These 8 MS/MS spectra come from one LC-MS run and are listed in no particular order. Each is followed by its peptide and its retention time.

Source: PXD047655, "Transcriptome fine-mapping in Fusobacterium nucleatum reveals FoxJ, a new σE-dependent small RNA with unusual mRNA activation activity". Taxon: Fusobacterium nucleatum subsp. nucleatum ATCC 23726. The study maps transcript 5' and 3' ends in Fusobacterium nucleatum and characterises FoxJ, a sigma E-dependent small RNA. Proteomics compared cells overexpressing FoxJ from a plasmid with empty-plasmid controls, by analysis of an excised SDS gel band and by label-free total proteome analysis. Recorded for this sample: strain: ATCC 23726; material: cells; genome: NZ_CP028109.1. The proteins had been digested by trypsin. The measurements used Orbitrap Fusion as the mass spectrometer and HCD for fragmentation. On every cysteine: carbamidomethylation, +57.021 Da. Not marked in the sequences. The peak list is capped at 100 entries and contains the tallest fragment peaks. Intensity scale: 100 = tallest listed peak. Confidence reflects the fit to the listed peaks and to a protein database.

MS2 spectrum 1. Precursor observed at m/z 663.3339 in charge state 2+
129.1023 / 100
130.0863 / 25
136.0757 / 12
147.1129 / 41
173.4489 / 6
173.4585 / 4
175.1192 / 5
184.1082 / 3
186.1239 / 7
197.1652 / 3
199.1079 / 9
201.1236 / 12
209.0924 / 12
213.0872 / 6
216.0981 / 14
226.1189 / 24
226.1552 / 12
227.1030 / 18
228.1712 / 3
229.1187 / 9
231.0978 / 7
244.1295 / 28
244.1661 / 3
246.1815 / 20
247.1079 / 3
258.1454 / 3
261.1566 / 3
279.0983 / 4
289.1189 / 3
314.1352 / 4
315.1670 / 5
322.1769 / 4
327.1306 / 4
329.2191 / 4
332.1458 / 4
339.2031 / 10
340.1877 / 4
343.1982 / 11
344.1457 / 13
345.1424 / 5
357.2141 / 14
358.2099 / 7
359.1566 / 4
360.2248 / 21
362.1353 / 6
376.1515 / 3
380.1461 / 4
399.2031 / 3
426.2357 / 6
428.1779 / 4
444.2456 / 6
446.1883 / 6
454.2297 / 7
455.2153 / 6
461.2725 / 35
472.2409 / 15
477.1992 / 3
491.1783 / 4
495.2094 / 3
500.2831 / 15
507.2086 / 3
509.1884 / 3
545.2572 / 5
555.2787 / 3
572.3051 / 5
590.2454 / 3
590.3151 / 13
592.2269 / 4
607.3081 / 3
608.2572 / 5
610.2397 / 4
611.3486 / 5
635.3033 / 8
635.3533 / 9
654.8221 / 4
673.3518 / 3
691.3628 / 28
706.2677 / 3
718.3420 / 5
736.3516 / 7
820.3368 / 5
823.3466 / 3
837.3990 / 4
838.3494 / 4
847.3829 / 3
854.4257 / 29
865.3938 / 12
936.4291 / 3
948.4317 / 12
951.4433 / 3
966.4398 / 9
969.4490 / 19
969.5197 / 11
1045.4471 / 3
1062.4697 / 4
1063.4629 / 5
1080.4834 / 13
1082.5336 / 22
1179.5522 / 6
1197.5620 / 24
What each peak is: 147.11 is y(1) +K | 246.18 is y(2) +V | 360.22 is y(3) +N | 461.27 is y(4) +T | 590.32 is y(5) +E | 691.36 is y(6) +T | 854.43 is y(7) +Y | 969.45 is y(8) +D | 1082.53 is y(9) +L | 1197.56 is y(10) +D | 244.13 is b(2) +KD | 357.21 is b(3) +L | 472.24 is b(4) +D | 635.30 is b(5) +Y | 736.35 is b(6) +T | 865.39 is b(7) +E | 966.44 is b(8) +T | 1080.48 is b(9) +N | 1179.55 is b(10) +V | 129.10 is y(1)-H2O | 130.09 is y(1)-NH3 | 228.17 is y(2)-H2O | 343.20 is y(3)-NH3 | 444.25 is y(4)-NH3 | 572.31 is y(5)-H2O | 673.35 is y(6)-H2O | 837.40 is y(7)-NH3 | 951.44 is y(8)-H2O | 226.12 is b(2)-H2O | 227.10 is b(2)-NH3 | 339.20 is b(3)-H2O | 340.19 is b(3)-NH3 | 454.23 is b(4)-H2O | 455.22 is b(4)-NH3 | 718.34 is b(6)-H2O | 847.38 is b(7)-H2O | 948.43 is b(8)-H2O | 1062.47 is b(9)-H2O | 1063.46 is b(9)-NH3 | 329.22 is a(3) | 607.31 is a(5) | 654.82 is p-NH3++ | 201.12 is internal DL-CO | 213.09 is internal TE-H2O | 216.10 is internal TN | 229.12 is internal DL | 231.10 is internal TE | 279.10 is internal DY | 314.14 is internal TET-H2O | 315.17 is internal TNV | 327.13 is internal ETN-H2O | 332.15 is internal TET | 344.15 is internal DLD | 345.14 is internal ETN | 362.14 is internal DYT-H2O | 380.15 is internal DYT | 446.19 is internal TETN | 495.21 is internal YTET | 507.21 is internal DLDY | 509.19 is internal DYTE | 136.08 is immonium Y
Call: KDLDYTETNVK, probability 0.99
Eluted at 39.7 min

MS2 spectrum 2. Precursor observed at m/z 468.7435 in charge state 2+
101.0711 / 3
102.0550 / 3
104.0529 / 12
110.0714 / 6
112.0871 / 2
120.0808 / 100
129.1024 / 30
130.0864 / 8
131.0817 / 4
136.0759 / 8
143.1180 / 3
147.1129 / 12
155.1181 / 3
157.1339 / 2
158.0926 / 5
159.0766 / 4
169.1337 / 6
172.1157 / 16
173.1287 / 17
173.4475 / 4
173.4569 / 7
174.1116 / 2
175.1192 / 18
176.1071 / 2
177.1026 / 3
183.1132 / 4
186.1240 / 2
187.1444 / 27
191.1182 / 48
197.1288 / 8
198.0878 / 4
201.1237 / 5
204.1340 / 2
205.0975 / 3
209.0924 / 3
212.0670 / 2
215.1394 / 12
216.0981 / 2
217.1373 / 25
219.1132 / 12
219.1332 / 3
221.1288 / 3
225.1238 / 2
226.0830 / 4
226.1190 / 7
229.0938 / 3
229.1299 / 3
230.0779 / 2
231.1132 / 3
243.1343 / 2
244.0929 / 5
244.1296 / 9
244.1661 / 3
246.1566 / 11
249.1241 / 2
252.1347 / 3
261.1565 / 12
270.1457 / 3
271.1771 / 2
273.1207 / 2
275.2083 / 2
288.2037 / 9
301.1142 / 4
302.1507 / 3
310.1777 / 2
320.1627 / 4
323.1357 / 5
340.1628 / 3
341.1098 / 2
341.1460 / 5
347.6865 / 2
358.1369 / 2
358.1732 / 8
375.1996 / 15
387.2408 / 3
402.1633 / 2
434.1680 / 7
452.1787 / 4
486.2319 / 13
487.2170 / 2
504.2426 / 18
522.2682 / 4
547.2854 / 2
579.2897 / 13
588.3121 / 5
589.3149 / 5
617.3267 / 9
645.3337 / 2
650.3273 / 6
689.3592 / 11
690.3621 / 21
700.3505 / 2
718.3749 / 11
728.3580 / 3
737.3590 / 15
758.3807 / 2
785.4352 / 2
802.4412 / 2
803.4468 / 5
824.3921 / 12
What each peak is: 147.11 is y(1) +K | 261.16 is y(2) +N | 375.20 is y(3) +N | 504.24 is y(4) +E | 617.33 is y(5) +I | 718.37 is y(6) +T | 219.11 is b(2) +AF | 320.16 is b(3) +T | 129.10 is y(1)-H2O | 130.09 is y(1)-NH3 | 244.13 is y(2)-NH3 | 358.17 is y(3)-NH3 | 486.23 is y(4)-H2O | 487.22 is y(4)-NH3 | 302.15 is b(3)-H2O | 191.12 is a(2) | 358.14 is internal ENN | 102.06 is immonium E | 120.08 is immonium F
Call: AFTIENNK, probability 0.99
Probably mixed in: LSSAGFEAR, 2+, precursor 469.24. Ions: 175.12 is y(1) | 201.12 is b(2) | 246.16 is y(2) | 522.27 is y(4) | 579.29 is y(5) | 650.33 is y(6) | 737.36 is y(7) | 824.39 is y(8)
Eluted at 44.6 min

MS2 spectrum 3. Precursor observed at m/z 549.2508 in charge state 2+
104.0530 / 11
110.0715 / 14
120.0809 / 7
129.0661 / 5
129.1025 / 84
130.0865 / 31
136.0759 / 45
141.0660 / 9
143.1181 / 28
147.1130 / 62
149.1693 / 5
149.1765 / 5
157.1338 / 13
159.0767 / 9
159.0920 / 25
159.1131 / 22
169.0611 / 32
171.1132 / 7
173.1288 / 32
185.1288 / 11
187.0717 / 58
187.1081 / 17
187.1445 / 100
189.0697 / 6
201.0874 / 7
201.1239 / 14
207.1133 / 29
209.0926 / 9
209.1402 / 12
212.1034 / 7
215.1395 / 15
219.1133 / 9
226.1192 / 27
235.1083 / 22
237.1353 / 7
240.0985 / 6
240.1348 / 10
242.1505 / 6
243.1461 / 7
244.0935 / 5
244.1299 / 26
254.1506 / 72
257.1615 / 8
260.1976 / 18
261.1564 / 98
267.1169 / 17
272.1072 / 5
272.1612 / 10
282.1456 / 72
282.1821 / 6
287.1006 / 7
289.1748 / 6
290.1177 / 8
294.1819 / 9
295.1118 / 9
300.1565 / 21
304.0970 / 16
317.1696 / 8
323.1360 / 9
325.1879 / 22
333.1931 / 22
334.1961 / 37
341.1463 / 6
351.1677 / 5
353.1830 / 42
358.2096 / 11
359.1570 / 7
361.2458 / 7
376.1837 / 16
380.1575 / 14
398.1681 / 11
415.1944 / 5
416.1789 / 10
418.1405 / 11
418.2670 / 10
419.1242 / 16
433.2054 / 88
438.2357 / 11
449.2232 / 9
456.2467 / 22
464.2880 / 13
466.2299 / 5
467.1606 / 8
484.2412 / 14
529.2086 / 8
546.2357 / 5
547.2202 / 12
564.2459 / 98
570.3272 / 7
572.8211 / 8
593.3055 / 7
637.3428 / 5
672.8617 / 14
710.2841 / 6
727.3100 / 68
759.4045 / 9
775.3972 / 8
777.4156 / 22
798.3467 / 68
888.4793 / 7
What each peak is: 147.11 is y(1) +K | 261.16 is y(2) +N | 376.18 is y(3) +D | 433.21 is y(4) +G | 564.25 is y(5) +M | 727.31 is y(6) +Y | 798.35 is y(7) +A | 187.07 is b(2) +EG | 300.16 is b(3) +I | 129.10 is y(1)-H2O | 130.09 is y(1)-NH3 | 243.15 is y(2)-H2O | 244.13 is y(2)-NH3 | 359.16 is y(3)-NH3 | 415.19 is y(4)-H2O | 416.18 is y(4)-NH3 | 546.24 is y(5)-H2O | 547.22 is y(5)-NH3 | 710.28 is y(6)-NH3 | 169.06 is b(2)-H2O | 282.15 is b(3)-H2O | 353.18 is b(4)-H2O | 159.08 is a(2) | 272.16 is a(3) | 143.12 is internal GI-CO | 157.13 is internal IA-CO | 171.11 is internal GI | 185.13 is internal IA | 189.07 is internal MG | 207.11 is internal AY-CO | 235.11 is internal AY | 242.15 is internal GIA | 267.12 is internal YM-CO | 287.10 is internal GDN | 295.11 is internal YM | 304.10 is internal MGD | 418.14 is internal MGDN | 467.16 is internal YMGD | 104.05 is immonium M | 136.08 is immonium Y
Call: EGIAYMGDNK, probability 0.99
Eluted at 49.7 min

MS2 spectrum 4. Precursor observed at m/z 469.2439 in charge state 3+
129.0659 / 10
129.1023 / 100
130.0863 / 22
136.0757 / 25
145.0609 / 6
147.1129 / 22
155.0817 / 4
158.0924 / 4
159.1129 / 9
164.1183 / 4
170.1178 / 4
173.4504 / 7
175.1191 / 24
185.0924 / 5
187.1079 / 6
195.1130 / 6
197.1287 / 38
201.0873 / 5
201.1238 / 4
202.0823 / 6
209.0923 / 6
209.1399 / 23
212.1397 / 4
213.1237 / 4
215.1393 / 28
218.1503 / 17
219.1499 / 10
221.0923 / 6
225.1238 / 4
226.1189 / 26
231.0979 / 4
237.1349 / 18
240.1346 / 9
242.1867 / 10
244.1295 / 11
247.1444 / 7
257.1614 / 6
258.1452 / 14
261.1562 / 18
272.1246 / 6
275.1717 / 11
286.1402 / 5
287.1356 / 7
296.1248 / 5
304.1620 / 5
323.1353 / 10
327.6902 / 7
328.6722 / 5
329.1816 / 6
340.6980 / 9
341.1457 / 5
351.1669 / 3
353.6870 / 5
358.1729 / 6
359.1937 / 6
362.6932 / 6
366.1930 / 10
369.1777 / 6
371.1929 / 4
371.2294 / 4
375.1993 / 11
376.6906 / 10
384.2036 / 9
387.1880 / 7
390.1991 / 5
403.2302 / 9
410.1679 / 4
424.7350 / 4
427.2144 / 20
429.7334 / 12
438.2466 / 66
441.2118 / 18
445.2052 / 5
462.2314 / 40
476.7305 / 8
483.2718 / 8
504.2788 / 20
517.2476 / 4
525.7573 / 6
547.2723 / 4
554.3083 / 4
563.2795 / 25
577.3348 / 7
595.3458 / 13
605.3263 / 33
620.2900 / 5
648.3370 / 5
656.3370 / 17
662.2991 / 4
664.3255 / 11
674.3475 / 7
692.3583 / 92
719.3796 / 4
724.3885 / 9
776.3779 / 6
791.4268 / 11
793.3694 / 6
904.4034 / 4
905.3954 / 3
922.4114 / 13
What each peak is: 147.11 is y(1) +K | 261.16 is y(2) +N | 375.20 is y(3) +N | 462.23 is y(4) +S | 563.28 is y(5) +T | 664.33 is y(6) +T | 793.37 is y(7) +E | 922.41 is y(8) +E | 525.76 is y(9)++ +K | 129.10 is y(1)-H2O | 130.09 is y(1)-NH3 | 244.13 is y(2)-NH3 | 358.17 is y(3)-NH3 | 445.21 is y(4)-NH3 | 904.40 is y(8)-H2O | 517.25 is y(9)-NH3++ | 225.12 is b(2)-H2O | 595.35 is b(5)-H2O | 724.39 is b(6)-H2O | 215.14 is a(2) | 369.18 is internal KEE-H2O | 371.23 is internal IKE | 387.19 is internal KEE
Call: EIIKEETTSNNK, probability 0.99
Probably mixed in: GSVSTTVER, 2+, precursor 468.24. Ions: 145.06 is b(2) | 175.12 is y(1) | 304.16 is y(2) | 403.23 is y(3) | 504.28 is y(4) | 605.33 is y(5) | 692.36 is y(6) | 791.43 is y(7)
Eluted at 30.4 min

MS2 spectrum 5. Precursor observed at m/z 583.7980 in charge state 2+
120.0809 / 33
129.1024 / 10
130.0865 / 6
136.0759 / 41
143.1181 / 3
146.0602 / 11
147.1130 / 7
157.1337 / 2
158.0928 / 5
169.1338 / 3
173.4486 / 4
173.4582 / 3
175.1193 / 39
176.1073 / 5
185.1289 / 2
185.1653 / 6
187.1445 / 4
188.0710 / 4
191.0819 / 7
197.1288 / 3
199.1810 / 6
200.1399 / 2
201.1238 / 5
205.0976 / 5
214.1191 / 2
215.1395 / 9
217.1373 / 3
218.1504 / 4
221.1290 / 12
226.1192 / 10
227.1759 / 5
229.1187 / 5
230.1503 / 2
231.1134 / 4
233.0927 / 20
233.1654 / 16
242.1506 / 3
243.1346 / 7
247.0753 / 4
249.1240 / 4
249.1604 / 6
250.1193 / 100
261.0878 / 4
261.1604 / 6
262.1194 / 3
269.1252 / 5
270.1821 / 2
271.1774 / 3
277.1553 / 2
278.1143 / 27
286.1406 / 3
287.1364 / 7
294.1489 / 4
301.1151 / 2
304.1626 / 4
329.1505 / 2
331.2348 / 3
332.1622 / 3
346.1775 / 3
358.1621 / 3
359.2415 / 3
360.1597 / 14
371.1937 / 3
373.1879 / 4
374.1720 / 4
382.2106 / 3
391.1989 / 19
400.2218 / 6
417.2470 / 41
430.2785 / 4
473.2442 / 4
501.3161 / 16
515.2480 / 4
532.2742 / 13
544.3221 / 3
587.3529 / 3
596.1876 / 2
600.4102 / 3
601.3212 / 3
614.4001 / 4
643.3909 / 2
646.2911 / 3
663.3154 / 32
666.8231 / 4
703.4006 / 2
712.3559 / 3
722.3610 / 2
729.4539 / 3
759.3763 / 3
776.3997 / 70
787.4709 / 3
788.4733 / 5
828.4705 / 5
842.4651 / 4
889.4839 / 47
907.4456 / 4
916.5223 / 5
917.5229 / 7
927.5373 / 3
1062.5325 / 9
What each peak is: 175.12 is y(1) +R | 304.16 is y(2) +E | 417.25 is y(3) +L | 532.27 is y(4) +D | 663.32 is y(5) +M | 332.16 is y(5)++ | 776.40 is y(6) +L | 889.48 is y(7) +I | 278.11 is b(2) +NY | 391.20 is b(3) +I | 158.09 is y(1)-NH3 | 287.14 is y(2)-NH3 | 400.22 is y(3)-NH3 | 515.25 is y(4)-NH3 | 646.29 is y(5)-NH3 | 759.38 is y(6)-NH3 | 261.09 is b(2)-NH3 | 373.19 is b(3)-H2O | 374.17 is b(3)-NH3 | 250.12 is a(2) | 199.18 is internal IL-CO | 201.12 is internal DL-CO | 215.14 is internal LE-CO | 227.18 is internal IL | 229.12 is internal DL | 243.13 is internal LE | 247.08 is internal MD | 249.16 is internal YI-CO | 277.16 is internal YI | 358.16 is internal DLE | 360.16 is internal LMD | 473.24 is internal ILMD | 136.08 is immonium Y
Call: NYILMDLER, probability 0.99
Eluted at 91.5 min

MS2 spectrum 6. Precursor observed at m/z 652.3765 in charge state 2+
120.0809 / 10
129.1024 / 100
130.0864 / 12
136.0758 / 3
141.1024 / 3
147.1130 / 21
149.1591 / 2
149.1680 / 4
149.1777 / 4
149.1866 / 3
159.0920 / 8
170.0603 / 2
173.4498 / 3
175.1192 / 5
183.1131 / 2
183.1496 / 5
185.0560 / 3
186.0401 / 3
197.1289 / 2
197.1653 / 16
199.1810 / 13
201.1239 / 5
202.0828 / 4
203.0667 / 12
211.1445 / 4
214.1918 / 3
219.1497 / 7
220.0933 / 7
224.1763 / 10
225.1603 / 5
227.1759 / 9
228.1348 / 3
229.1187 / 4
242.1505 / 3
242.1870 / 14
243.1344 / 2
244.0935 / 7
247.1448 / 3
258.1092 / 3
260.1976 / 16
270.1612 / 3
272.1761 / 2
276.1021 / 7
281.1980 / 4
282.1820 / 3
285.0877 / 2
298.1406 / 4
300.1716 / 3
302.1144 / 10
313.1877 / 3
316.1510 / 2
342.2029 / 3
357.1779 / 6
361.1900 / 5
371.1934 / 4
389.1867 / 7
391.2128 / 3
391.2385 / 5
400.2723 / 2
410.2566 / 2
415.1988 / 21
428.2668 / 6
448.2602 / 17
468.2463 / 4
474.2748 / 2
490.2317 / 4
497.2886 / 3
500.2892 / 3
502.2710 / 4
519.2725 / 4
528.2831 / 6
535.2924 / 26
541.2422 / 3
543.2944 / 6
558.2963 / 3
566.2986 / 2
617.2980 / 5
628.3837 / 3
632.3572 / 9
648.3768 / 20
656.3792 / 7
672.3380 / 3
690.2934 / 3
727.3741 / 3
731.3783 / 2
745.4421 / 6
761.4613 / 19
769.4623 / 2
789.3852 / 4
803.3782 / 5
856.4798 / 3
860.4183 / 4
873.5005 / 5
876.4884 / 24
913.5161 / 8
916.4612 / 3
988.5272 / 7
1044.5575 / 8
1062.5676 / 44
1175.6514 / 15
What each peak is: 147.11 is y(1) +K | 260.20 is y(2) +L | 391.24 is y(3) +M | 448.26 is y(4) +G | 535.29 is y(5) +S | 648.38 is y(6) +L | 761.46 is y(7) +I | 876.49 is y(8) +D | 1062.57 is y(9) +W | 1175.65 is y(10) +L | 242.19 is b(2) +KL | 428.27 is b(3) +W | 543.29 is b(4) +D | 656.38 is b(5) +I | 769.46 is b(6) +L | 913.52 is b(8) +SG | 1044.56 is b(9) +M | 129.10 is y(1)-H2O | 130.09 is y(1)-NH3 | 224.18 is b(2)-H2O | 225.16 is b(2)-NH3 | 410.26 is b(3)-H2O | 214.19 is a(2) | 400.27 is a(3) | 628.38 is a(5) | 183.11 is internal LS-H2O | 199.18 is internal IL-CO | 201.12 is internal LS | 227.18 is internal IL | 229.12 is internal DI | 272.18 is internal LW-CO | 276.10 is internal SGM | 300.17 is internal LW | 302.11 is internal WD | 342.20 is internal DIL | 389.19 is internal LSGM | 415.20 is internal LWD | 528.28 is internal LWDI | 159.09 is immonium W
Call: KLWDILSGMLK, probability 0.99
Eluted at 120.3 min

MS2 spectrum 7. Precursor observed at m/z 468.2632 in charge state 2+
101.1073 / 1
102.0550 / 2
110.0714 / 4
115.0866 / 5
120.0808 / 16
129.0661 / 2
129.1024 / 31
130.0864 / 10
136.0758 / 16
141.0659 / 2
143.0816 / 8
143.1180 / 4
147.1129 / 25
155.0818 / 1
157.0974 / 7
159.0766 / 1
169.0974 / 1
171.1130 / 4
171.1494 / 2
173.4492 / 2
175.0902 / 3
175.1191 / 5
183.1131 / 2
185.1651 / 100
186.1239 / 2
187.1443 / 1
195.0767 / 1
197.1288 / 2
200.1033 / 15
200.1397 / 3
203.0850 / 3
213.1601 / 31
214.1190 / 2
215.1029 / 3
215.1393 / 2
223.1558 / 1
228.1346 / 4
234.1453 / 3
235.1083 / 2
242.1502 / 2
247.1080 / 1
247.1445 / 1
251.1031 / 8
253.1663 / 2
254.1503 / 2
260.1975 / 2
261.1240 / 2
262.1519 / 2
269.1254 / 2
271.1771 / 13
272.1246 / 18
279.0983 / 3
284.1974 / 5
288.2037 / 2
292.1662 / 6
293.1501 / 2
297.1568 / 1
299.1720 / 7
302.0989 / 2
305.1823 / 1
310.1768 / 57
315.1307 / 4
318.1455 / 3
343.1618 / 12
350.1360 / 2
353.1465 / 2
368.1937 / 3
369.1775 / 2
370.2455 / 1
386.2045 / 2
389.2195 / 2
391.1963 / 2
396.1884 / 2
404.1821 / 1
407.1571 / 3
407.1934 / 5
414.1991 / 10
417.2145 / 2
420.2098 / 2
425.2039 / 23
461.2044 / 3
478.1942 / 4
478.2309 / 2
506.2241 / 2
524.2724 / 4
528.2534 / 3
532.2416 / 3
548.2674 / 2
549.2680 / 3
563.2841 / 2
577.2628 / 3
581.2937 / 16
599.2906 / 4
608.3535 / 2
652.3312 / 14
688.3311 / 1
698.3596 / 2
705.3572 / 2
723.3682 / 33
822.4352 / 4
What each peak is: 147.11 is y(1) +K | 310.18 is y(2) +Y | 425.20 is y(3) +D | 524.27 is y(4) +V | 581.29 is y(5) +G | 652.33 is y(6) +A | 723.37 is y(7) +A | 822.44 is y(8) +V | 213.16 is b(2) +LV | 284.20 is b(3) +A | 129.10 is y(1)-H2O | 130.09 is y(1)-NH3 | 292.17 is y(2)-H2O | 293.15 is y(2)-NH3 | 407.19 is y(3)-H2O | 563.28 is y(5)-H2O | 705.36 is y(7)-H2O | 185.17 is a(2) | 115.09 is internal AA-CO | 129.07 is internal AG | 143.08 is internal AA | 143.12 is internal VA-CO | 157.10 is internal GV | 171.11 is internal VA | 200.10 is internal AAG | 215.10 is internal VD | 228.13 is internal AGV | 242.15 is internal VAA | 251.10 is internal DY-CO | 272.12 is internal GVD | 279.10 is internal DY | 299.17 is internal VAAG | 343.16 is internal AGVD | 101.11 is immonium K | 136.08 is immonium Y
Call: LVAAGVDYK, probability 0.99
Eluted at 49.0 min

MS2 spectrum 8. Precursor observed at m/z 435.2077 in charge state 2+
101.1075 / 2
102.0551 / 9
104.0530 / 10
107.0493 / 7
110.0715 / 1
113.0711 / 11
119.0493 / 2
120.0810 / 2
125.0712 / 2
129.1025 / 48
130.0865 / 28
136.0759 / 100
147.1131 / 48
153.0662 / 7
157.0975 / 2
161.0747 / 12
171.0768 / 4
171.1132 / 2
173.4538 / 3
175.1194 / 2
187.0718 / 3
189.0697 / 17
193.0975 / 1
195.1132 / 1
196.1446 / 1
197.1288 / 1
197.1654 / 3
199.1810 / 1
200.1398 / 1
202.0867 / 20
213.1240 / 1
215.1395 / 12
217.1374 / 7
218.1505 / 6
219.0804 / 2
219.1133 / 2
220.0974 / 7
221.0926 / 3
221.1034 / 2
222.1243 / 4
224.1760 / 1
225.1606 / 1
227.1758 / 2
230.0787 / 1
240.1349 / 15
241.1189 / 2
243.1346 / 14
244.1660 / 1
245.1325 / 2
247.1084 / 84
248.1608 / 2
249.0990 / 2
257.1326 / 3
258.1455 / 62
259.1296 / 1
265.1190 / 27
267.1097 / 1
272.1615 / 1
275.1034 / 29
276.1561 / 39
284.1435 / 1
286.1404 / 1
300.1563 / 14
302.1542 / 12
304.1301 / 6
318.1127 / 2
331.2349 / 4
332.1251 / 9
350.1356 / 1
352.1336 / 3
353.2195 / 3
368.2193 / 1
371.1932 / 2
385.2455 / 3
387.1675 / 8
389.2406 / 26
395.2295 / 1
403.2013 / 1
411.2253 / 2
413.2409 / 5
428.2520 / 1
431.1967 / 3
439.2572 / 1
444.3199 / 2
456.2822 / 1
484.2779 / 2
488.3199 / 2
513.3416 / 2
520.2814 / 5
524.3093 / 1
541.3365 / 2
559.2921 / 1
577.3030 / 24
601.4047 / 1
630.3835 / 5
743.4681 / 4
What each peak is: 147.11 is y(1) +K | 276.16 is y(2) +E | 389.24 is y(3) +I | 520.28 is y(4) +M | 577.30 is y(5) +G | 350.14 is b(3) +EYG | 129.10 is y(1)-H2O | 130.09 is y(1)-NH3 | 258.15 is y(2)-H2O | 259.13 is y(2)-NH3 | 559.29 is y(5)-H2O | 275.10 is b(2)-H2O | 332.13 is b(3)-H2O | 102.06 is a(1) | 265.12 is a(2) | 161.07 is internal GM-CO | 189.07 is internal GM | 193.10 is internal YG-CO | 215.14 is internal IE-CO | 217.14 is internal MI-CO | 221.09 is internal YG | 243.13 is internal IE | 245.13 is internal MI | 302.15 is internal GMI | 352.13 is internal YGM | 431.20 is internal GMIE | 101.11 is immonium K | 104.05 is immonium M | 136.08 is immonium Y
Call: EYGMIEK, probability 0.99
Eluted at 44.3 min